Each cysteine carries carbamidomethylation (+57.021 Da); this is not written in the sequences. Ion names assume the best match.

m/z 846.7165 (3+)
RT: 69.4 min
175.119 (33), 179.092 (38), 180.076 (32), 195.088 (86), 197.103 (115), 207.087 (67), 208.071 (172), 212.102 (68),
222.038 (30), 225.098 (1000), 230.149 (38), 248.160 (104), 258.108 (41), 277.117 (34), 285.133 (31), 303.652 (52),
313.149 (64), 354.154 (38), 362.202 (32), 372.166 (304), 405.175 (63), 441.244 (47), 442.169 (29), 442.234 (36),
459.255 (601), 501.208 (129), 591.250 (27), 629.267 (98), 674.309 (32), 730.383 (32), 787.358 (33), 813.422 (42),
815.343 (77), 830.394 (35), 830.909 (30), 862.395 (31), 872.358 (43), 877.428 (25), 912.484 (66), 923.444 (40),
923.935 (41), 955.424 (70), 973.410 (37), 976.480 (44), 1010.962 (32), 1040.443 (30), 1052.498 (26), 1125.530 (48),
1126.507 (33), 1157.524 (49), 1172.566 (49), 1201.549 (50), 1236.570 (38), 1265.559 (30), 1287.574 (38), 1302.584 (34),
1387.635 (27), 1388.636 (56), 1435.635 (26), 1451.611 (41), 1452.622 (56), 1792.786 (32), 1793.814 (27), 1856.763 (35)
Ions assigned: none
Top candidate: unassigned

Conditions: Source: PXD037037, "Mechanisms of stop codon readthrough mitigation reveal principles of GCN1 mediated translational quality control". The study's record names Caenorhabditis elegans and Homo sapiens. Proteolysis: trypsin. Mass spectrometer Q Exactive HF, fragmentation HCD.